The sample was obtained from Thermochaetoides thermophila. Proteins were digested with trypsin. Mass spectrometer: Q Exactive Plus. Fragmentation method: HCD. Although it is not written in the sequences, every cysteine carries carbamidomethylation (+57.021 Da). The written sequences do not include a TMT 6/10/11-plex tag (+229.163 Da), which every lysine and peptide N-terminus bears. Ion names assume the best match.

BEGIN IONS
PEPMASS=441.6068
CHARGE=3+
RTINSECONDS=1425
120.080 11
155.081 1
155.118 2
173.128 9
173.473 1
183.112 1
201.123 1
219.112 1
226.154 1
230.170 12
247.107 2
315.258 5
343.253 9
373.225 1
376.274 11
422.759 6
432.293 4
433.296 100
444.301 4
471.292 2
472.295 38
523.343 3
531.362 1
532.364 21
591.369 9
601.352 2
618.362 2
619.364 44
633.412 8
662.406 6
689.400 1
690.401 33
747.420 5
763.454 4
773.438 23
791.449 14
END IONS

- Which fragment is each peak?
  m/z 376.274: y1
m/z 433.296: y2
m/z 532.364: y3
m/z 633.412: y4
m/z 343.253: b1
m/z 472.295: b2
m/z 619.364: b3
m/z 690.401: b4
m/z 791.449: b5
m/z 601.352: b3-H2O
m/z 773.438: b5-H2O
m/z 315.258: a1
m/z 444.301: a2
m/z 591.369: a3
m/z 662.406: a4
m/z 763.454: a5
m/z 173.128: int(TV-CO)
m/z 183.112: int(TV-H2O)
m/z 201.123: int(TV)
m/z 219.112: int(FA)
m/z 120.080: imm(F)
m/z 230.170: intact tag

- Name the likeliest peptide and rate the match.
  IEFATVGK
Certainty: very high, 99%

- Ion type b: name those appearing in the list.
  b1, b2, b3, b4 and b5.

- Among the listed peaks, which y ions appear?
  y1, y2, y3 and y4.